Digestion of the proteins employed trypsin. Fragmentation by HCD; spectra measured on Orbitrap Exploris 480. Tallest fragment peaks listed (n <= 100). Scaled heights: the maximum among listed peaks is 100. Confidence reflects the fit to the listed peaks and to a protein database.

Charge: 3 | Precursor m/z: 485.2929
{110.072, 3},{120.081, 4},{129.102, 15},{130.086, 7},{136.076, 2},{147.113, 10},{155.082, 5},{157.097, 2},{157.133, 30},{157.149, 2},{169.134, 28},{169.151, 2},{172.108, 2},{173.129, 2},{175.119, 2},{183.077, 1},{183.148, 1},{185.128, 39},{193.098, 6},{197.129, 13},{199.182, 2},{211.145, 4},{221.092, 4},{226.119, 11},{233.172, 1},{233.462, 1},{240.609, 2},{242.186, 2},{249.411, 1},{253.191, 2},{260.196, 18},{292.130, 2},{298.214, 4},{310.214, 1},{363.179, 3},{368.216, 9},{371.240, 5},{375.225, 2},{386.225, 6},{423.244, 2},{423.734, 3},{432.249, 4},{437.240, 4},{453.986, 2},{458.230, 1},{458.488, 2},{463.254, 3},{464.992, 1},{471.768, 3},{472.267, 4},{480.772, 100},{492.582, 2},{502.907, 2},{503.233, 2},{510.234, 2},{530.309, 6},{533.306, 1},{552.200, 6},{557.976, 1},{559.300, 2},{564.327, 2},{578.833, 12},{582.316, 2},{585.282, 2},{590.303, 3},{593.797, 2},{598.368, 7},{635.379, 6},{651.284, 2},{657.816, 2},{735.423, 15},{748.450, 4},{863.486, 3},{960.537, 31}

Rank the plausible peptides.
ALLPVPQHLNPVR (0.99)

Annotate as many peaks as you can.
175.119 [y1], 371.240 [y3], 598.368 [y5], 735.423 [y6], 368.216 [y6++], 863.486 [y7], 432.249 [y7++], 960.537 [y8], 480.772 [y8++], 530.309 [y9++], 578.833 [y10++], 386.225 [y10+++], 635.379 [y11++], 185.128 [b2], 298.214 [b3], 423.734 [y7-NH3++], 157.133 [a2], 169.134 [int(PV-CO)], 183.148 [int(LP-CO)], 197.129 [int(PV)], 211.145 [int(LP)], 226.119 [int(PQ)], 310.214 [int(LPV)], 363.179 [int(PQH)], 559.300 [int(PVPQH)], 590.303 [int(PQHLN)], 110.072 [H immonium]